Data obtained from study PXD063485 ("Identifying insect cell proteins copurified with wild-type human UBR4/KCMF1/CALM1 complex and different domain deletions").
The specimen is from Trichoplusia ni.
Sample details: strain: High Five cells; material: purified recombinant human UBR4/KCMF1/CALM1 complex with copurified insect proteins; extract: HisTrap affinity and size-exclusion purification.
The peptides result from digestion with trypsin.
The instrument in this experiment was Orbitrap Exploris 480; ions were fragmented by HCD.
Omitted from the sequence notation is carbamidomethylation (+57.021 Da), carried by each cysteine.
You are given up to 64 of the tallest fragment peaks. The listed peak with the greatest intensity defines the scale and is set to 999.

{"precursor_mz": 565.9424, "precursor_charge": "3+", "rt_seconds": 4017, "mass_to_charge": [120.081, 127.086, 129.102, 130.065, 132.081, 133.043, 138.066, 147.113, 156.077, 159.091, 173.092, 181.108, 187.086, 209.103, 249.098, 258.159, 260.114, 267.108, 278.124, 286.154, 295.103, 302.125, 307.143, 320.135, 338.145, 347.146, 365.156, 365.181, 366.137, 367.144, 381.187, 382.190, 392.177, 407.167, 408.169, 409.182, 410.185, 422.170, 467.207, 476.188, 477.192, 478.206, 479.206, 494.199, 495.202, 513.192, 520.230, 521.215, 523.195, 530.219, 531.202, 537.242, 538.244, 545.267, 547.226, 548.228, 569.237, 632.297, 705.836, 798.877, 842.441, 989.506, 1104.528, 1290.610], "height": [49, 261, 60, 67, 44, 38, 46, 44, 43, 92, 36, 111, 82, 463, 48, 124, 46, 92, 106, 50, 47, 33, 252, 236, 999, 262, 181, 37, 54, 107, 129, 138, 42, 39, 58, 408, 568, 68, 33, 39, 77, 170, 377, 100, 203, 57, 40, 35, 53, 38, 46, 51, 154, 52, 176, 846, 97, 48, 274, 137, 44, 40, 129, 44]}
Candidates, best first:
* VWTARTDSPLFDCK	0.90
Modifications: only the fixed ones | Precursor mass error: -1.9 ppm | Bonds covered: 6 of 13 | Protein match: protein O-GlcNAc transferase (LOC113498372, A0A7E5W1N0) | Residues: 1019-1032 | Taxon: Trichoplusia ni
Explained peaks:
F immonium	120.081
y1-H2O+	129.102
C(cam) immonium	133.043
y1+	147.113
W immonium	159.091
a2+	258.159
b2+	286.154
y2+	307.143
y6-H2O++	381.187
y3+	422.170
y4+	569.237
y12++	705.836
y13++	798.877